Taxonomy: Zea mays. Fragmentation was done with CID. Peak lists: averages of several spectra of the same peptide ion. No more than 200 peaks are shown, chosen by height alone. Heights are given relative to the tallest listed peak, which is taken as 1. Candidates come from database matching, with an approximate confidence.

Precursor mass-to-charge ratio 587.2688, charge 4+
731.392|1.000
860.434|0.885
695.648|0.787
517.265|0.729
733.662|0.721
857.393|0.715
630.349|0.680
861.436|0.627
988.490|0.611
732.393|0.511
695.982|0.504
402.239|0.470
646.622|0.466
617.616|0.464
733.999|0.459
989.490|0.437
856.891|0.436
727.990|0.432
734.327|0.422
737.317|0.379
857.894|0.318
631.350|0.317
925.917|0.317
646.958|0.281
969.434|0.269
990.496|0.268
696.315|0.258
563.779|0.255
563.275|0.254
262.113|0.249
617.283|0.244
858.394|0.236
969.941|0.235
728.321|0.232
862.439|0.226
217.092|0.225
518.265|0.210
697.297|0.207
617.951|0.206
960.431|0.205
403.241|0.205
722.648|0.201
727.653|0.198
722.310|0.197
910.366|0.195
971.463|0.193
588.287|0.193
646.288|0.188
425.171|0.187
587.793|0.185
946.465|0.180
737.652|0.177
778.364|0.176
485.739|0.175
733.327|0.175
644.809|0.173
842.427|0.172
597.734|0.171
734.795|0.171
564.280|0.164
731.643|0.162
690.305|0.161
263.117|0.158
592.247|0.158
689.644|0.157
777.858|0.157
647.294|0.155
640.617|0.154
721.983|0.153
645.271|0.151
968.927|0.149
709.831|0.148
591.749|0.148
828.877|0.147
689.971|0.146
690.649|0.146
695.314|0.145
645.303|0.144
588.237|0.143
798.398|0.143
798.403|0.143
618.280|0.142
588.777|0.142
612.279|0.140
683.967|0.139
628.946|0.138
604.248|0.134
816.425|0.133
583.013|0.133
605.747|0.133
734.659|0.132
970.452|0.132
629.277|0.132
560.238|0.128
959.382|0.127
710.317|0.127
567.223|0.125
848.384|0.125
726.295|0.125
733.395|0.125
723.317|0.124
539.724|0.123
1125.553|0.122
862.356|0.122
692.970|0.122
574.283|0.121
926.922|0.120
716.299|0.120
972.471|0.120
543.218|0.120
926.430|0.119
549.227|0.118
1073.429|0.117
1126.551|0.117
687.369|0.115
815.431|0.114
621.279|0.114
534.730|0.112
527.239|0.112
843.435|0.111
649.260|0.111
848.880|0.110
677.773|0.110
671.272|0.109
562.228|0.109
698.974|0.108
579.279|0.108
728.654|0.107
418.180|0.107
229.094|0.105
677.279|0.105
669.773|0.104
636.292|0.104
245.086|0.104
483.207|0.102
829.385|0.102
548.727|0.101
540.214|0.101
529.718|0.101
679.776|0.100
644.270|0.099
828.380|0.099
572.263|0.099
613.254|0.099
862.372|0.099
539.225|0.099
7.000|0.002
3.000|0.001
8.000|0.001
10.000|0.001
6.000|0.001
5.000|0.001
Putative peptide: FN[+0.9840]FSHGTHEYHQETLDNLR, probability 0.98
Modifications: deamidation on N2
Chemical formula: C103H144N30O34
Theoretical neutral mass: 2345.0461 Da
Matched intensity: 55%
Cleavages seen: 15 of 18
Peaks accounted for: 402.239 y3, 517.265 y4, 630.349 y5, 731.392 y6, 860.434 y7, 988.490 y8, 1125.553 y9, 563.275 y9^2+, 644.809 y10^2+, 777.858 y12^2+, 828.380 y13^2+, 856.891 y14^2+, 617.283 y15^3+, 968.927 y16^2+, 646.288 y16^3+, 695.314 y17^3+, 733.662 y18^3+, 529.718 b9^2+, 679.776 b11^2+, 539.225 b13^3+, 842.427 y7-H2O, 971.463 y8-NH3, 485.739 y8-H2O^2+, 636.292 y10-NH3^2+, 848.384 y14-NH3^2+, 960.431 y16-NH3^2+, 245.086 b2-H2O, 734.795 b12-H2O^2+, 583.013 precursor-NH3^4+, 425.171 int GTHE, 567.223 int HEYH, 403.241 y3 isotope, 518.265 y4 isotope, 563.779 y9^2+ isotope, 564.280 y9^2+ 2nd isotope, 617.616 y15^3+ isotope, 617.951 y15^3+ 2nd isotope, 618.280 y15^3+ 3rd isotope, 631.350 y5 isotope, 645.303 y10^2+ isotope, 732.393 y6 isotope, 733.395 y6 2nd isotope, 733.999 y18^3+ isotope, 734.327 y18^3+ 2nd isotope, 734.659 y18^3+ 3rd isotope, 778.364 y12^2+ isotope, 828.877 y13^2+ isotope, 829.385 y13^2+ 2nd isotope, 843.435 y7-H2O isotope, 848.880 y14-NH3^2+ isotope, 857.393 y14^2+ isotope, 857.894 y14^2+ 2nd isotope, 858.394 y14^2+ 3rd isotope, 861.436 y7 isotope, 862.439 y7 2nd isotope, 969.434 y16^2+ isotope, 969.941 y16^2+ 2nd isotope, 970.452 y16^2+ 3rd isotope, 972.471 y8-NH3 isotope, 989.490 y8 isotope, 990.496 y8 2nd isotope, 1126.551 y9 isotope